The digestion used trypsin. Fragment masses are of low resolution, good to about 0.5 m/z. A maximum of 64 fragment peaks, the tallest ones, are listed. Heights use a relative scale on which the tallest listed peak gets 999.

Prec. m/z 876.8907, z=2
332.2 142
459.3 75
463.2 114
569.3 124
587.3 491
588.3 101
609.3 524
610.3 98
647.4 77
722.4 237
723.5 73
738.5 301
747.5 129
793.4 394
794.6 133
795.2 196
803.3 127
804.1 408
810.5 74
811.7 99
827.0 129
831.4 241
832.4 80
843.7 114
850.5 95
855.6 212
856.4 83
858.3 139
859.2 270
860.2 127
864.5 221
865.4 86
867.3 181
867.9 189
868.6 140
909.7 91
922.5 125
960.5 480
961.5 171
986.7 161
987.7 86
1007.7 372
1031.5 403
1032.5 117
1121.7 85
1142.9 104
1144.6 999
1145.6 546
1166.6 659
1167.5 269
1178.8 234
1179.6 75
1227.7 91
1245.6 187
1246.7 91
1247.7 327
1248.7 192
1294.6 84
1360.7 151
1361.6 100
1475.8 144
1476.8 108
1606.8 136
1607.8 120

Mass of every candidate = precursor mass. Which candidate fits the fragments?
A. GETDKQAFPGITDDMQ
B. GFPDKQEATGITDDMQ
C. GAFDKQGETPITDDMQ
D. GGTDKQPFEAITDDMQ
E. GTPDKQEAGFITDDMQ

D.

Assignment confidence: confident
Matched peaks: 1144.6 [b11], 1166.6 [y10], 1145.6 [b11 isotope], 609.3 [y5], 587.3 [b6], 960.5 [b9], 804.1 [b15++], 1031.5 [b10], 793.4 [y7], 738.5 [b14++], 1167.5 [y10 isotope], 831.4 [b8], 722.4 [y6], 867.9 [precursor-H2O++], 1245.6 [b12], 961.5 [b9 isotope], 1360.7 [b13], 1475.8 [b14], 1606.8 [b15], 794.6 [y7 isotope], 922.5 [y8], 569.3 [b6-H2O], 1607.8 [b15 isotope], 1032.5 [b10 isotope], 1476.8 [b14 isotope], 588.3 [b6 isotope], 1361.6 [b13 isotope], 610.3 [y5 isotope], 1227.7 [b12-H2O], 1246.7 [b12 isotope], 1294.6 [y11], 832.4 [b8 isotope], 459.3 [b5], 723.5 [y6 isotope]